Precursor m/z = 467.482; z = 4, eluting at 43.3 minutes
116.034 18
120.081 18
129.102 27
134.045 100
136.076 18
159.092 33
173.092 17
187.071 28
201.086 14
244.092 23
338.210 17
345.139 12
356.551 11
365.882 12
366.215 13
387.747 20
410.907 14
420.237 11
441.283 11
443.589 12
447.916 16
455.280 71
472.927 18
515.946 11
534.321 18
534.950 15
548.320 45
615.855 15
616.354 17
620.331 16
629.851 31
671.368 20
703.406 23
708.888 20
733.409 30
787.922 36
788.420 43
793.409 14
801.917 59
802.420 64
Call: RRKAFLHWYTGEGMD
ID confidence: 0.99
PTMs: none | Formula: C84H123N25O22S | Explained intensity: 65% | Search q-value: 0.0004 | Residues whose order the peaks leave open: R1-H7, T10-G11
Peak annotations:
| m/z | ion |
|---|---|
| 116.034 | y1-H2O |
| 120.081 | imm F |
| 134.045 | y1 |
| 136.076 | imm Y |
| 159.092 | imm W |
| 187.071 | GE internal |
| 244.092 | GEG internal |
| 345.139 | TGEG internal |
| 365.882 | b8(3+) |
| 366.215 | b8(3+)+i |
| 420.237 | b9(3+) |
| 455.280 | b7(2+) |
| 472.927 | b11(3+) |
| 515.946 | b12(3+) |
| 534.950 | b13(3+) |
| 548.320 | b8(2+) |
| 629.851 | b9(2+) |
| 671.368 | b10-H2O(2+) |
| 708.888 | b11(2+) |
| 793.409 | b13-NH3(2+) |
| 801.917 | b13(2+) |
| 802.420 | b13(2+)+i |

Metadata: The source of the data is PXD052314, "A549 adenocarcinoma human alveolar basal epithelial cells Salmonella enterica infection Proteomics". The study's record names Escherichia coli and Homo sapiens. Sample details: strain: A549; material: cells. Enzyme: none (no digestion step). Spectra from Orbitrap Exploris 480, fragmentation method HCD.